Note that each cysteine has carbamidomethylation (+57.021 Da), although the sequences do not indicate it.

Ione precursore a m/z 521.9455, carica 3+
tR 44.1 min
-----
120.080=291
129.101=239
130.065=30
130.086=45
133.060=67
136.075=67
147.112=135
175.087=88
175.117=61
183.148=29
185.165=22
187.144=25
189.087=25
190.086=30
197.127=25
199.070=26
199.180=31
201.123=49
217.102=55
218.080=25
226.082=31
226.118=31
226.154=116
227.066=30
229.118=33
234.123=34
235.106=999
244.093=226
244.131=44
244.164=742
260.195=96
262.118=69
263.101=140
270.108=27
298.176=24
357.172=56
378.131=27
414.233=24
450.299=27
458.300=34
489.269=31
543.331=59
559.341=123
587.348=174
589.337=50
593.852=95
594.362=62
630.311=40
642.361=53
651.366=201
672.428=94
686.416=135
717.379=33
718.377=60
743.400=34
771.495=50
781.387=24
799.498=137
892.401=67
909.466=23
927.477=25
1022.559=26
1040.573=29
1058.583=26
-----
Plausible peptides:
#1 DFDTADKVLTTIPK | almost certain
Modified residues: none
Precursor mass error: -2.9 ppm
Share of listed intensity explained: 61%
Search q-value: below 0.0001
Protein: Probable coatomer subunit beta' (copb-2, Q20168)
Position in protein: 601-614
Observed mass: 1562.815 Da
Order not fixed by the main ion series: D1-F2, A5-D6, T11-I12
Explained peaks:
* 120.08 = immonium F
* 129.10 = y1-H2O
* 130.09 = y1-NH3
* 147.11 = y1
* 226.15 = y2-H2O
* 235.11 = a2
* 244.16 = y2
* 263.10 = b2
* 378.13 = b3
* 414.23 = int. ADKV
* 450.30 = y8^2+
* 458.30 = y4
* 543.33 = y10^2+
* 559.34 = y5
* 593.85 = y11^2+
* 642.36 = y12-H2O^2+
* 651.37 = y12^2+
* 672.43 = y6
* 771.50 = y7
* 892.40 = b8

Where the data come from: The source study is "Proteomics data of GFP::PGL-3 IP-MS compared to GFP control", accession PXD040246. This one is from Caenorhabditis elegans. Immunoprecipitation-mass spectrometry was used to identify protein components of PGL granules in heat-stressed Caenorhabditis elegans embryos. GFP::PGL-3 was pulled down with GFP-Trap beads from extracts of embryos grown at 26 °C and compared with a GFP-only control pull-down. Sample details: material: embryos; treatment: heat stress (26 °C); extract: GFP-Trap immunoprecipitation. The proteins were cleaved with trypsin. Tandem mass spectra were obtained on Orbitrap Exploris 480 by means of HCD fragmentation.